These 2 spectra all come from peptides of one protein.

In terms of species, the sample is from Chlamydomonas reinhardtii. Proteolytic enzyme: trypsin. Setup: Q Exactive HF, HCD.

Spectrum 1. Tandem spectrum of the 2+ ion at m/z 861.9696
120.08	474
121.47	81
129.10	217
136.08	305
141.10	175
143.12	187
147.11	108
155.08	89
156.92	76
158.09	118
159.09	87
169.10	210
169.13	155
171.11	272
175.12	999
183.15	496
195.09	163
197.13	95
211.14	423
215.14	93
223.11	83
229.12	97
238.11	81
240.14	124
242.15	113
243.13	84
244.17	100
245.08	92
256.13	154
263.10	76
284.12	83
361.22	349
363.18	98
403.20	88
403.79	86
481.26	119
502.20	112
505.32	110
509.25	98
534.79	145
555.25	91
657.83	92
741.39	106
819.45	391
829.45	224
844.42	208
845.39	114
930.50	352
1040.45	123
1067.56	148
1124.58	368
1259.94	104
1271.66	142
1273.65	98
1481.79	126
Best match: VAAPLFGHTAQAAAIER - 99%
Fragment assignments: 175.12 y1; 829.45 y8; 930.50 y9; 1067.56 y10; 1124.58 y11; 1271.66 y12; 1481.79 y14; 741.39 y14^2; 171.11 b2; 242.15 b3; 158.09 y1-NH3; 143.12 a2; 240.14 AAP internal; 120.08 imm(F)

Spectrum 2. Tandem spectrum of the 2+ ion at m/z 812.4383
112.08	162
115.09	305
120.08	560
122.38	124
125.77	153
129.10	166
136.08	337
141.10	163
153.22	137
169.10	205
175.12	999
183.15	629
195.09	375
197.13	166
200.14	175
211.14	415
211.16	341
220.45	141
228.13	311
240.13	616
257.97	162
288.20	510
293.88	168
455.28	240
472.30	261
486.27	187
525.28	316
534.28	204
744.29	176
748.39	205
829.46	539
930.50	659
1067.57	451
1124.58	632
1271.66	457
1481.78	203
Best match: AAPLFGHTAQAAAIER - 99%
Fragment assignments: 175.12 y1; 829.46 y8; 930.50 y9; 1067.57 y10; 534.28 y10^2; 1124.58 y11; 1271.66 y12; 1481.78 y14; 240.13 b3; 525.28 y10-H2O^2; 115.09 a2; 141.10 AP-CO internal; 169.10 AP internal; 195.09 GH internal; 120.08 imm(F)

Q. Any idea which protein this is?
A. EF-hand domain-containing protein (CHLRE_14g618750v5, A0A2K3CXT1).

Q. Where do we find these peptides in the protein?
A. VAAPLFGHTAQAAAIER (510-526), AAPLFGHTAQAAAIER (511-526).

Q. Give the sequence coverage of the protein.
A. 17 of 1138 residues; coverage 1%.